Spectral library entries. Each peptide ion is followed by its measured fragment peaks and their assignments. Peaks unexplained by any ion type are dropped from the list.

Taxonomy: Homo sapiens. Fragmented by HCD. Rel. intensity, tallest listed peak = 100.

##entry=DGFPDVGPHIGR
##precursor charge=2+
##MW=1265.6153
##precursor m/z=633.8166
# MZ	relative abundance	Ion
120.082	100	imm(F)
173.056	3	b2
175.120	4	y1
185.093	9	internal PD-CO
213.088	40	internal PD
232.142	13	y2
235.120	3	internal PH
312.156	8	internal PDV
318.684	10	y6^2+
320.125	3	b3
345.225	12	y3
368.218	32	y7^2+
369.176	2	internal PDVG
405.224	3	internal GPHI
425.732	4	y8^2+
474.259	48	y9^2+
482.286	7	y4
579.337	38	y5
636.361	67	y6
735.429	78	y7
850.455	25	y8
947.507	67	y9
ID confidence: 99%

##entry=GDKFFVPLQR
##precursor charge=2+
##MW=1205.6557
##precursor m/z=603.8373
# MZ	relative abundance	Ion
120.081	3	imm(F)
175.120	9	y1
244.130	4	internal DK
267.150	2	internal FF-CO
283.141	18	b3-H2O
286.152	3	y2-NH3
295.145	4	internal FF
301.151	8	b3
303.179	2	y2
339.204	3	internal PLQ
416.262	2	y3
420.226	7	a4
430.209	20	b4-H2O
448.220	29	b4
496.289	14	y4-NH3
513.316	77	y4
517.812	9	y8^2+
522.310	2	internal KFFV
577.280	2	b5-H2O
612.384	36	y5
666.363	4	a6
676.343	3	b6-H2O
694.357	8	b6
742.424	2	y6-NH3
759.452	100	y6
906.521	71	y7
ID confidence: 99%

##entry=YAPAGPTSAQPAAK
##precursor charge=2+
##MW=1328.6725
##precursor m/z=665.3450
# MZ	relative abundance	Ion
129.100	10	y1-H2O
136.074	22	imm(Y)
141.100	44	internal AP-CO
147.111	12	y1
169.095	53	internal AP
207.112	34	a2
218.149	19	y2
226.118	42	internal QP
235.107	20	b2
240.134	13	internal APA
297.155	7	internal AQP
332.159	12	b3
386.239	100	y4
435.736	17	y9^2+
455.243	11	y10-H2O^2+
464.247	10	y10^2+
485.233	11	internal PTSAQ
497.270	10	y5-NH3
514.297	8	y5
539.287	11	y12-H2O^2+
548.292	80	y12^2+
583.809	7	y13^2+
585.334	20	y6
672.366	32	y7
773.414	21	y8
870.466	53	y9
927.487	99	y10
998.524	60	y11
1095.575	24	y12
ID confidence: 99%